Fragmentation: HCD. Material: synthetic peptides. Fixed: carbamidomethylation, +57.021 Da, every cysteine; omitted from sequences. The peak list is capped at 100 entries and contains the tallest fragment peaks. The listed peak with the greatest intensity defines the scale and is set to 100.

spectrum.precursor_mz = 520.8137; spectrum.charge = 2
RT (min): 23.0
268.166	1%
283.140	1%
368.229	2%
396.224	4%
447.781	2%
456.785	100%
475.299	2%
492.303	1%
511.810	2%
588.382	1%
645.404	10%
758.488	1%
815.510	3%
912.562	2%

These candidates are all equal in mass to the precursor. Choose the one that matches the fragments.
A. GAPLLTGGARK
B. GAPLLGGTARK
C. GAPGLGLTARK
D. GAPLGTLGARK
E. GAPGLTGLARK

Chosen: C (GAPGLGLTARK). Matched ions (b and y): 4 for A, 5 for B, 10 for C, 6 for D and 8 for E.

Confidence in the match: very high
Matched peaks: 456.785 y9++; 645.404 y6+; 396.224 b5+; 815.510 y8+; 511.810 prec-H2O++; 912.562 y9+; 475.299 y4+; 368.229 a5+; 447.781 y9-H2O++; 588.382 y5+; 758.488 y7+; 283.140 b4+; 268.166 internal-PGL; 492.303 y10++